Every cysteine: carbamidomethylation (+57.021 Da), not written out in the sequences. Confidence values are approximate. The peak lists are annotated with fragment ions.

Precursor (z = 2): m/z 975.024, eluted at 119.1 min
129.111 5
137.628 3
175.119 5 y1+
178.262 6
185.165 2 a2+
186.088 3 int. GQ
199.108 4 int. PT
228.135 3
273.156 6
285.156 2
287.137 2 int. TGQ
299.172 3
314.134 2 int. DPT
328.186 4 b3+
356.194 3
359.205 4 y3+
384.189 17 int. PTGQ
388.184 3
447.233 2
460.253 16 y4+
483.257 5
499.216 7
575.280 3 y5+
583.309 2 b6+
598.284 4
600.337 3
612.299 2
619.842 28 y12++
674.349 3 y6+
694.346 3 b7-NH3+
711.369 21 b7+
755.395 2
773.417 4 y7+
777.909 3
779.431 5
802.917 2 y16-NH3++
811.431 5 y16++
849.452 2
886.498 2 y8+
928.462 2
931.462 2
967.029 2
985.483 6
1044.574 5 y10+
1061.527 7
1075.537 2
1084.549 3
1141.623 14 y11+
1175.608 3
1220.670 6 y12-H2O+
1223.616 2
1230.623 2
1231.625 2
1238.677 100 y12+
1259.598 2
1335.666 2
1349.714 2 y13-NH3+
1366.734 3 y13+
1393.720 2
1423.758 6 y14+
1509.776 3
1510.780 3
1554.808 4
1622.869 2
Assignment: VLDPTGQPPGTIVVDTPSR, probability 99%
PTMs: none | Formula: C85H141N23O29 | Share of listed intensity explained: 69% | Bond coverage: 13 of 18 | Order taken from the database: V1-D3, P4-T5, G10-T11, P17-S18

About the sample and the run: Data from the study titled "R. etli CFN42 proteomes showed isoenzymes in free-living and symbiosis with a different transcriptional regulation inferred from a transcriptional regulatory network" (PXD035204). The sample comes from Rhizobium etli CFN 42. Digestion of the proteins employed trypsin. Acquisition: HCD on LTQ.